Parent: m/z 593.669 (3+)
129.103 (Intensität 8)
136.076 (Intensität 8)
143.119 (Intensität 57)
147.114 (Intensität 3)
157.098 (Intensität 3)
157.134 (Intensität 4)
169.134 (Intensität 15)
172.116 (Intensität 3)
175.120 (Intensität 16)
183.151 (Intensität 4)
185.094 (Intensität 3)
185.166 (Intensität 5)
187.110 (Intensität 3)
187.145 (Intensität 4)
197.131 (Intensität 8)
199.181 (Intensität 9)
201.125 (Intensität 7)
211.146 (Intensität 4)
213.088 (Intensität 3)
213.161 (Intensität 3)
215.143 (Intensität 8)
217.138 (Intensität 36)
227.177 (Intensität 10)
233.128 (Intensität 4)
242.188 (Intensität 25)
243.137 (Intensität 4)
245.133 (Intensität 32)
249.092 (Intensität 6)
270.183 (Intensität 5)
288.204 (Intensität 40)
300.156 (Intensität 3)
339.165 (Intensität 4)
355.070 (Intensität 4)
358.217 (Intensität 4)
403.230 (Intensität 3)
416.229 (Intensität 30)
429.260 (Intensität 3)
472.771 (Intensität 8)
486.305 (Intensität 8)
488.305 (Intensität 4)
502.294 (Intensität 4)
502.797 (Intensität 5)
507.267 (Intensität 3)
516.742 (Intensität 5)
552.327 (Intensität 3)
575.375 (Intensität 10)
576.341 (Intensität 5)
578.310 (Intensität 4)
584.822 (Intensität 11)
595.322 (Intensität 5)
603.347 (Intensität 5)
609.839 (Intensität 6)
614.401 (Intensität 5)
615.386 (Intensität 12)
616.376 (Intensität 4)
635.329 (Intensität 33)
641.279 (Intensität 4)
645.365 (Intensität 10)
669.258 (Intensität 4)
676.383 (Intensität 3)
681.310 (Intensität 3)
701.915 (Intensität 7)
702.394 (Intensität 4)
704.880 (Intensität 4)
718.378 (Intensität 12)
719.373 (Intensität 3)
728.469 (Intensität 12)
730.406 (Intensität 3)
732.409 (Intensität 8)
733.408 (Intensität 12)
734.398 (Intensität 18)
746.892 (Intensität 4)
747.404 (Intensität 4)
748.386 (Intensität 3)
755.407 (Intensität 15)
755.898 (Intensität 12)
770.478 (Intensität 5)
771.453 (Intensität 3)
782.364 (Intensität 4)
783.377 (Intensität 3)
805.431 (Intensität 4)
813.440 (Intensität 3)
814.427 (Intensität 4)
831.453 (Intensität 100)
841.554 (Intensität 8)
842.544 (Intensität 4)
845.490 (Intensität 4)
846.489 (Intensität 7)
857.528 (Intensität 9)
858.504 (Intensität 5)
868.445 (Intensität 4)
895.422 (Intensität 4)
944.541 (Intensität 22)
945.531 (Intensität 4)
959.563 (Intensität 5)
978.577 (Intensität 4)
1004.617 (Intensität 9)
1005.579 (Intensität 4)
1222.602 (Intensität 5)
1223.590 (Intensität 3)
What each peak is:
175.120 y1 +R
288.204 y2 +L
403.230 y3 +D
615.386 y5 +LV
728.469 y6 +I
841.554 y7 +L
704.880 y13(2+)
755.407 y14(2+) +T
270.183 b2 +[Carbamidomethyl]-IV
243.137 y4-NH3(2+)
746.892 y14-NH3(2+)
143.119 a1
242.188 a2
Peptide call: [Carbamidomethyl]-IVTGGSDNHLILVDLR
Confidence in the match: 0.70
Not ruled out: something unlisted [0.30]

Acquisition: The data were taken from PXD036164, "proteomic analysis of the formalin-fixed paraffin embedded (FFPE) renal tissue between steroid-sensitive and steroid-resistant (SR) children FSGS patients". Sampled organism(s): Homo sapiens. Conditions of this sample: material: kidney biopsy, formalin-fixed paraffin-embedded; clinical group: focal segmental glomerulosclerosis (children). The proteins had been digested by trypsin. The instrument in this experiment was Q Exactive HF; ions were fragmented by HCD.